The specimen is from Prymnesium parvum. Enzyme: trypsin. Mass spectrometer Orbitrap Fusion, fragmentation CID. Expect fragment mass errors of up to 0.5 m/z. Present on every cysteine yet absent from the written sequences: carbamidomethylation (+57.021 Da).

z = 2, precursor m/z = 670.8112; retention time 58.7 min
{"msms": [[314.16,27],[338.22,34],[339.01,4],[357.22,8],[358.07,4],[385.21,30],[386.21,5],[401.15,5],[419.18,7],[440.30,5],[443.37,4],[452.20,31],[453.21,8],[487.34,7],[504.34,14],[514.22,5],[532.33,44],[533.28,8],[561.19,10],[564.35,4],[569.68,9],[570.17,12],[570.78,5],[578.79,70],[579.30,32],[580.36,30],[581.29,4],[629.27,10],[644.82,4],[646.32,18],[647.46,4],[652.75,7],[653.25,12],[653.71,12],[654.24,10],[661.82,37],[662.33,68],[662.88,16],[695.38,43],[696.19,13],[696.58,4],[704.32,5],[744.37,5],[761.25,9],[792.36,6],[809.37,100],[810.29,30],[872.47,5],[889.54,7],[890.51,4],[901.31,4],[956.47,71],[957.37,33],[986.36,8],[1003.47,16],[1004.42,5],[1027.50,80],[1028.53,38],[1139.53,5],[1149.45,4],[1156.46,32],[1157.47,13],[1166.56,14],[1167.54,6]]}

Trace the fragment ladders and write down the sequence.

Taking the precursor at m/z 670.8112 with its charge of 2+, we get a neutral mass of 1339.608 Da.

y series, read from the C-terminus, beginning at water plus a proton (19.018):
y2 338.22: +319.20 = a gap that may be R + Y (this step gives no order)
y3 452.20: +113.98 = N
y5 695.38: +243.18 = a gap that may be D + K/Q, or E + N, or G + W, or R + S (this step gives no order)
y6 809.37: +113.99 = N
y7 956.47: +147.10 = F
y8 1027.50: +71.03 = A
y9 1156.46: +128.96 = E
Gap between the last y ion and the whole peptide (MH+): 184.16 = a gap that may be A + L/I, or P + S (this step gives no order)

We read the b series from the N-terminus, starting from a proton (1.007):
b? 314.16: +313.15 = an unassigned stretch
b? 385.21: +71.05 = A
b? 532.33: +147.12 = F
b? 646.32: +113.99 = N
b? 761.25: +114.93 = D
b? 889.54: +128.29 = K/Q
b? 1003.47: +113.93 = N
b? 1166.56: +163.09 = Y
The last b ion falls 156.04 short of MH+ minus water, which corresponds to R

Combined: <gap 184.16>EAFND(K/Q)NYR. These steps give only the mass of each gap.

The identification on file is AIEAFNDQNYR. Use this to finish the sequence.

184.16 = AI (calculated 184.121)
Calculated mass 1339.616 Da; observed 1339.608 Da.

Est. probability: 0.99
Annotation:
| m/z | ion |
|---|---|
| 314.16 | b3 |
| 338.22 | y2 |
| 357.22 | a4 |
| 385.21 | b4 |
| 386.21 | b4 iso1 |
| 452.20 | y3 |
| 453.21 | y3 iso1 |
| 504.34 | a5 |
| 532.33 | b5 |
| 533.28 | b5 iso1 |
| 578.79 | y9++ |
| 629.27 | b6-NH3 |
| 646.32 | b6 |
| 647.46 | b6 iso1 |
| 661.82 | precursor-H2O++ |
| 695.38 | y5 |
| 696.19 | y5 iso1 |
| 744.37 | b7-NH3 |
| 761.25 | b7 |
| 792.36 | y6-NH3 |
| 809.37 | y6 |
| 810.29 | y6 iso1 |
| 872.47 | b8-NH3 |
| 889.54 | b8 |
| 890.51 | b8 iso1 |
| 956.47 | y7 |
| 957.37 | y7 iso1 |
| 986.36 | b9-NH3 |
| 1003.47 | b9 |
| 1004.42 | b9 iso1 |
| 1027.50 | y8 |
| 1028.53 | y8 iso1 |
| 1139.53 | y9-NH3 |
| 1149.45 | b10-NH3 |
| 1156.46 | y9 |
| 1157.47 | y9 iso1 |
| 1166.56 | b10 |
| 1167.54 | b10 iso1 |